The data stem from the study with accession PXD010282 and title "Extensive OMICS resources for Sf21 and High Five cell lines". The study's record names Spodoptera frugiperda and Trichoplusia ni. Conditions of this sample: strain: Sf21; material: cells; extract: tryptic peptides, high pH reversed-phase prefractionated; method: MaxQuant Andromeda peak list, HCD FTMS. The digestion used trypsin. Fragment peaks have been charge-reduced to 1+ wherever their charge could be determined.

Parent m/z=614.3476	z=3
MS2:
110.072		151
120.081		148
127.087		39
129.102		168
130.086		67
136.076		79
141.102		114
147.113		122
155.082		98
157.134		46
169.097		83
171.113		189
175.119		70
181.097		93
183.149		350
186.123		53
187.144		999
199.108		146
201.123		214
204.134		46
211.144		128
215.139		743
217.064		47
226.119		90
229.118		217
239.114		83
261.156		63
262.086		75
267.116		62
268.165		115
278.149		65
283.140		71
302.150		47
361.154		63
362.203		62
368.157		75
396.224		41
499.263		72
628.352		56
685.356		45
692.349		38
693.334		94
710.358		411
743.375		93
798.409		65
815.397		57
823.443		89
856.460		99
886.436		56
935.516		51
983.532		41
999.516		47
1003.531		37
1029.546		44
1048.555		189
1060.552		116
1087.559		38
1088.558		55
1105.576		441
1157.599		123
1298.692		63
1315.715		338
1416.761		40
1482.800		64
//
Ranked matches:
- TLLPTPIGPQLPNHTNK (0.99)
Error: +0.2 ppm | Explained intensity: 69% | Bonds covered: 11 of 16 | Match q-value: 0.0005 | Residues the ladder does not order: T1-L2, L3-P4, P6-I7, P9-Q10, P12-N13
Peaks accounted for: imm H at 110.072, internal GP-CO at 127.087, y1-H2O at 129.102, y1-NH3 at 130.086, y1 at 147.113, internal GP at 155.082, internal IG at 171.113, internal PT-H2O at 181.097, internal LP-CO at 183.149, a2 at 187.144, internal PT at 199.108, internal LP at 211.144, b2 at 215.139, internal PQ at 226.119, internal HT at 239.114, y2 at 261.156, internal PIG at 268.165, internal GPQ at 283.140, y3 at 362.203, internal IGPQ at 396.224, y4 at 499.263, y6-H2O at 692.349, y6-NH3 at 693.334, y6 at 710.358, y7 at 823.443, y9 at 1048.555, y10-H2O at 1087.559, y10-NH3 at 1088.558, y10 at 1105.576, y12-NH3 at 1298.692, y12 at 1315.715, y13 at 1416.761